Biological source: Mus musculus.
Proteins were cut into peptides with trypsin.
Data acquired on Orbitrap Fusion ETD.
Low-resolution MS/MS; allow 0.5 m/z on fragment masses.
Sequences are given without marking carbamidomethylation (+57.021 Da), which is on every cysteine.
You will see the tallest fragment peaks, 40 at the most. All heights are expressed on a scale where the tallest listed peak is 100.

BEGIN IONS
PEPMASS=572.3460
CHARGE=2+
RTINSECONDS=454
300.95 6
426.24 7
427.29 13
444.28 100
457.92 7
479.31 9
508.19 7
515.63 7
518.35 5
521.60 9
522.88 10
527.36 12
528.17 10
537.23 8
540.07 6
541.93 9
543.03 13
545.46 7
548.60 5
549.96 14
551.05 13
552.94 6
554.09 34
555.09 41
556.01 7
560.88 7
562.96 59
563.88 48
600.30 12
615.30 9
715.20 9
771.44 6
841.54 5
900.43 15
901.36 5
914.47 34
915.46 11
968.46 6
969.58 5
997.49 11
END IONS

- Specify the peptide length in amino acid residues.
  A total of 11 residues.

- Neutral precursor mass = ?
  1142.677 Da; that is (m/z − 1.00728) times 2.

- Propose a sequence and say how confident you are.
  {"TKGNKVNVGVK": "98%"}

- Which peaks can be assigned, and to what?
  457.92  y_9++
562.96  precursor-H2O++
600.30  a_6
615.30  y_6
841.54  b_8
914.47  y_9
915.46  y_9 isotope
997.49  b_10

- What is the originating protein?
  Calponin-1 (Cnn1, Q08091), residues 133 to 143.